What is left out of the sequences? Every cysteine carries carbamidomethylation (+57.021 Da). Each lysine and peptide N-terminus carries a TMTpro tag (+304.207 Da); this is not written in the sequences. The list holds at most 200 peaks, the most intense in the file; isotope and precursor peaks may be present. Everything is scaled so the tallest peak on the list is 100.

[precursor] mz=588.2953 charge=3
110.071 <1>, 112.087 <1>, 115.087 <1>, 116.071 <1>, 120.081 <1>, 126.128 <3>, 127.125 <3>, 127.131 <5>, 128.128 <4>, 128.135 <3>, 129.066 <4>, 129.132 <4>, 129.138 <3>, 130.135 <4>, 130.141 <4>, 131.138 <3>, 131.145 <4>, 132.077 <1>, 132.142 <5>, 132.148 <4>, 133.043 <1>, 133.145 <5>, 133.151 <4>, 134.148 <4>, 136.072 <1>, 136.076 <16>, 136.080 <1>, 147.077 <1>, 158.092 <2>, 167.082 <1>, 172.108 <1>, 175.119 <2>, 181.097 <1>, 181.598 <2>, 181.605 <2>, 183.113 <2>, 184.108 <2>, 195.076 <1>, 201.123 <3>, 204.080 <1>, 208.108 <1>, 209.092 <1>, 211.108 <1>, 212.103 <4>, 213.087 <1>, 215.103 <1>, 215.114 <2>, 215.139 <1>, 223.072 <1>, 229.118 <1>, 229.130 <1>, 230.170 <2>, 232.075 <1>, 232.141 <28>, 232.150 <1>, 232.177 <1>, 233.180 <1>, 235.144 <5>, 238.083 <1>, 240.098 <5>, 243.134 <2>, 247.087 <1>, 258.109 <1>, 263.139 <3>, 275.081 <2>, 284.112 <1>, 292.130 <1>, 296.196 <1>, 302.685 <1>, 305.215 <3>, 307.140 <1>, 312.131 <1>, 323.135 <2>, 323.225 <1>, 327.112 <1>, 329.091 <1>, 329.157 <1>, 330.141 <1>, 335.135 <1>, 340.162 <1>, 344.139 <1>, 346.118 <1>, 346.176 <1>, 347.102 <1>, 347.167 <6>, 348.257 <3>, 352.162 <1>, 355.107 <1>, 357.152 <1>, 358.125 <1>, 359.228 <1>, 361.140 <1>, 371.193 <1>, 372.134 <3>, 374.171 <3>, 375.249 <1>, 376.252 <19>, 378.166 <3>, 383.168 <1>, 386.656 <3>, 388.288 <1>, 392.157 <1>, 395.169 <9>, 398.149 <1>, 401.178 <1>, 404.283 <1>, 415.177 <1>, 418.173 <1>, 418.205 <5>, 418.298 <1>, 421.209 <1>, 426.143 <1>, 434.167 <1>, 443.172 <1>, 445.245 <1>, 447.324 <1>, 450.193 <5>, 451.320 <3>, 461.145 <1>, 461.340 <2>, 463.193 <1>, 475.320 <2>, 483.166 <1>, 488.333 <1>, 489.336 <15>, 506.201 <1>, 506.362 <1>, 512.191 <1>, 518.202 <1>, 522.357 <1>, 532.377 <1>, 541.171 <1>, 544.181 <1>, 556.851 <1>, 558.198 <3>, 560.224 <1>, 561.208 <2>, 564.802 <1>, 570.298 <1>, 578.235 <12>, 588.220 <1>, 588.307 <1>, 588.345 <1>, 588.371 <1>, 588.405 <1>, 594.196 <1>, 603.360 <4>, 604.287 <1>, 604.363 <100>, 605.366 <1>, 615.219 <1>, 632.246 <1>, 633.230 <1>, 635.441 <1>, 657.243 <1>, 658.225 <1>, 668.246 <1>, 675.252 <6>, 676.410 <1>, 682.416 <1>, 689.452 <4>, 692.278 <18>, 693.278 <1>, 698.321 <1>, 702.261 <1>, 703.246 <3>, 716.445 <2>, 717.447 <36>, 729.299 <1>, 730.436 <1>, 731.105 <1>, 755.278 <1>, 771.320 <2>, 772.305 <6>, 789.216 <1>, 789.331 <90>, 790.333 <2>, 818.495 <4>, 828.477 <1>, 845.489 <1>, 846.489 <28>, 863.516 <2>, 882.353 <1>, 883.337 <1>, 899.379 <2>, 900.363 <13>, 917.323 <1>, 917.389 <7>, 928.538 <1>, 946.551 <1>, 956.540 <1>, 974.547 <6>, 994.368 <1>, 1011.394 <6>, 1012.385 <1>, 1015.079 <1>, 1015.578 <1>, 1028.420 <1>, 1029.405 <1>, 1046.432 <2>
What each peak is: 175.12 (y1) | 232.14 (y2) | 347.17 (y3) | 418.21 (y4) | 578.24 (y5) | 692.28 (y6) | 789.33 (y7) | 395.17 (y7^2) | 917.39 (y8) | 1046.43 (y9) | 376.25 (b1) | 489.34 (b2) | 604.36 (b3) | 717.45 (b4) | 846.49 (b5) | 974.55 (b6) | 158.09 (y1-NH3) | 215.11 (y2-NH3) | 329.16 (y3-H2O) | 330.14 (y3-NH3) | 401.18 (y4-NH3) | 560.22 (y5-H2O) | 561.21 (y5-NH3) | 675.25 (y6-NH3) | 771.32 (y7-H2O) | 772.31 (y7-NH3) | 386.66 (y7-NH3^2) | 899.38 (y8-H2O) | 900.36 (y8-NH3) | 450.19 (y8-H2O^2) | 1028.42 (y9-H2O) | 1029.41 (y9-NH3) | 828.48 (b5-H2O) | 956.54 (b6-H2O) | 348.26 (a1) | 461.34 (a2) | 689.45 (a4) | 818.50 (a5) | 946.55 (a6) | 184.11 (internal-PN-CO) | 201.12 (internal-ID-CO) | 204.08 (internal-CA-CO) | 212.10 (internal-PN) | 215.14 (internal-LE-CO) | 229.12 (internal-ID) | 232.08 (internal-CA) | 240.10 (internal-EQ-H2O) | 243.13 (internal-LE) | 247.09 (internal-NC-CO) | 258.11 (internal-EQ) | 275.08 (internal-NC) | 340.16 (internal-QPN) | 346.12 (internal-NCA) | 347.10 (internal-CAD) | 371.19 (internal-LEQ) | 372.13 (internal-PNC) | 443.17 (internal-PNCA) | 461.15 (internal-NCAD) | 558.20 (internal-PNCAD) | 615.22 (internal-PNCADG) | 112.09 (imm(R-NH3)) | 133.04 (imm(C(cam))) | 305.22 (cleaved tag) | 126.13 (reporter) | 127.13 (reporter) | 127.13 (reporter) | 128.13 (reporter) | 128.14 (reporter) | 129.13 (reporter) | 129.14 (reporter) | 130.14 (reporter) | 130.14 (reporter) | 131.14 (reporter) | 131.15 (reporter) | 132.14 (reporter) | 132.15 (reporter) | 133.15 (reporter) | 133.15 (reporter) | 134.15 (reporter) | 605.37 (b3 13C) | 693.28 (y6 13C) | 790.33 (y7 13C)
Candidates, best first:
* AIDLEQPNCADGR 99%
Modified residues: only the fixed ones | Elemental formula: C66[13C]7H120N20[15N]2O26S | Calculated mass: 1761.8640 Da | Explained intensity: 81% | Source protein: Integrin alpha-7 (Itga7, Q61738) | Species: Mus musculus | Residues whose order the peaks leave open: none

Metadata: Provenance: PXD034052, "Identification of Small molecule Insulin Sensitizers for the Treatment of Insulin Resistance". This one is from Mus musculus. The study develops a luminescence-based high-throughput assay for GLUT4 translocation and identifies a small-molecule insulin sensitizer that acts through Unc119 proteins, independently of PPAR. Proteomics samples were TMTpro 16-plex labelled, pooled and fractionated, so each run holds a mix of conditions. Sample conditions: multiplex: pooled TMTpro-16plex channels of mixed experimental conditions. The peptides result from digestion with trypsin. Measured on Orbitrap Eclipse (HCD).